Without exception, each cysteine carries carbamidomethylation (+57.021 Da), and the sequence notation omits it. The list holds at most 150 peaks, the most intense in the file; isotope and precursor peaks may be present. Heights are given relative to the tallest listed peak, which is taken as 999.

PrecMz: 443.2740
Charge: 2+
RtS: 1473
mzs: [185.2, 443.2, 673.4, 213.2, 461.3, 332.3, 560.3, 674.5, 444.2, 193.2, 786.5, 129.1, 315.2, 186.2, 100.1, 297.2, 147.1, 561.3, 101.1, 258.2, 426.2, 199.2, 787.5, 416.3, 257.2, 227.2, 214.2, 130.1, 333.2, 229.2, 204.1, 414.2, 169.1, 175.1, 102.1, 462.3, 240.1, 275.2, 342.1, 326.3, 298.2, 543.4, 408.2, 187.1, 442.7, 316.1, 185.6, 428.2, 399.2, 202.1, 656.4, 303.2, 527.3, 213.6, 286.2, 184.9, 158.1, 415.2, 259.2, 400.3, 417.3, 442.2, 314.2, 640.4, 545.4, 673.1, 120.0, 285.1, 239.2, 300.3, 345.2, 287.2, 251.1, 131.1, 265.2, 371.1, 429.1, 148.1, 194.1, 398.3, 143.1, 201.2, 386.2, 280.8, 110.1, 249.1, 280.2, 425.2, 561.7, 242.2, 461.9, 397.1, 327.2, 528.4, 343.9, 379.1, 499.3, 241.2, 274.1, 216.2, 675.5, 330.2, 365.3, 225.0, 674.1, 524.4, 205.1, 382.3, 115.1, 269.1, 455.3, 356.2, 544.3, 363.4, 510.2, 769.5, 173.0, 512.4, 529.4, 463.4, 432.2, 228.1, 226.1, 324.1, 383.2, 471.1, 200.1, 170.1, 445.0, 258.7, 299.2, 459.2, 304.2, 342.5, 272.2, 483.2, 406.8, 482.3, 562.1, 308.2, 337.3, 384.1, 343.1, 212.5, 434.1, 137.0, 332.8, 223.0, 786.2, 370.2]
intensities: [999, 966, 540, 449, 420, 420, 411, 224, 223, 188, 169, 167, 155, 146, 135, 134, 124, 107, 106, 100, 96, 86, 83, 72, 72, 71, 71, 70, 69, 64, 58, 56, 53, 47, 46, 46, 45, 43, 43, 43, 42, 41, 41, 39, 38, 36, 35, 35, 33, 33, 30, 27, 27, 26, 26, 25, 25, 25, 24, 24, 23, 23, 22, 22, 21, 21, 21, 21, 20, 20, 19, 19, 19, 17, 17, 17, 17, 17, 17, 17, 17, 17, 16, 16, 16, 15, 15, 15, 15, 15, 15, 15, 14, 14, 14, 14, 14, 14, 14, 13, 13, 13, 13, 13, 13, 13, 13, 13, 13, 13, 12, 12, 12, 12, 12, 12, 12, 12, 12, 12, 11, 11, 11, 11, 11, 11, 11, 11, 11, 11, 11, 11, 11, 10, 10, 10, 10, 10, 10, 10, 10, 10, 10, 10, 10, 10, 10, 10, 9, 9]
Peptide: VLLVEGQK (prob. 0.99)
Theoretical neutral mass: 884.5331 Da | Mass error: +0.4 ppm | Explained intensity: 47% | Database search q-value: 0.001 | Protein's organism: Chlamydomonas reinhardtii
Peak assignments: 185.2 -> a_2 | 673.4 -> y_6 | 213.2 -> b_2 | 461.3 -> y_4 | 332.3 -> y_3 | 560.3 -> y_5 | 786.5 -> y_7 | 129.1 -> y_1-H2O | 315.2 -> y_3-NH3 | 147.1 -> y_1 | 561.3 -> y_5 M+1 | 258.2 -> y_2-NH3 | 787.5 -> y_7 M+1 | 257.2 -> y_2-H2O | 275.2 -> y_2 | 326.3 -> b_3 | 543.4 -> y_5-NH3 | 656.4 -> y_6-NH3 | 544.3 -> y_5-NH3 M+1

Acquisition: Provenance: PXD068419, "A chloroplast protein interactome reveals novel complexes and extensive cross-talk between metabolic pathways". Taxonomy: Chlamydomonas reinhardtii. Peptides were produced with trypsin as the protease. Mass spectrometer used: Orbitrap Fusion Lumos. Low-resolution MS/MS; allow 0.5 m/z on fragment masses.